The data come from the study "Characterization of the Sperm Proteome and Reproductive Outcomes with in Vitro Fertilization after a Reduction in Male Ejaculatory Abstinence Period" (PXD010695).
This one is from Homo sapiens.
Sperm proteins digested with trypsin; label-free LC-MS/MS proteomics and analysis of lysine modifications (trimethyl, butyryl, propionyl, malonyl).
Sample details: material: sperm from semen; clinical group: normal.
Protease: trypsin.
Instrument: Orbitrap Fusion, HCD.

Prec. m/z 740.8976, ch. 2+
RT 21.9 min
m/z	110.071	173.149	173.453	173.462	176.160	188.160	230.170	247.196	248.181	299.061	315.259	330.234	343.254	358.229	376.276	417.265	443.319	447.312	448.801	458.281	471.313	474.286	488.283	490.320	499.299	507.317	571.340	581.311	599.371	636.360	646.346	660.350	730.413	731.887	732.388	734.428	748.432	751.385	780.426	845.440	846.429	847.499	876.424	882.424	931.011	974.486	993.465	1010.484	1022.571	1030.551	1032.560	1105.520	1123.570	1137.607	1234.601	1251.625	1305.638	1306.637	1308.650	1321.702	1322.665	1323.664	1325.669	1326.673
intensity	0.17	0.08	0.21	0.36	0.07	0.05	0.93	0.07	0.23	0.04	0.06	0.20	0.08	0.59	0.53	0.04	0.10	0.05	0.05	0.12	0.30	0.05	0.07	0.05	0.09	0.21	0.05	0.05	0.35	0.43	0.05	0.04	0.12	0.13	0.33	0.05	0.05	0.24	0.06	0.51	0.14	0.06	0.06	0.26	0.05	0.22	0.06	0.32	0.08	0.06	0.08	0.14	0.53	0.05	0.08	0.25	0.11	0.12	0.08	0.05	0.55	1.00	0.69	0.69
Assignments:
mz,ion
376.276,y1
507.317,y2
636.360,y3
751.385,y4
882.424,y5
1010.484,y6
1123.570,y7
358.229,b1
471.313,b2
599.371,b3
730.413,b4
845.440,b5
974.486,b6
1105.520,b7
993.465,y6-NH3
330.234,a1
443.319,a2
731.887,p-H2O²⁺
732.388,p-NH3²⁺
230.170,whole tag
Peptide call: [+229.1629]-QLQMDEMK[+229.1629]
Est. probability: 99%
Modified residues: a TMT 6/10/11-plex tag on the N-terminus and a TMT 6/10/11-plex tag on K8; Elemental formula: C57[13C]8H111N13[15N]2O19S2; Monoisotopic mass: 1479.7831 Da; Bond coverage: 7 of 7; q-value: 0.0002; Observed mass: 1479.781 Da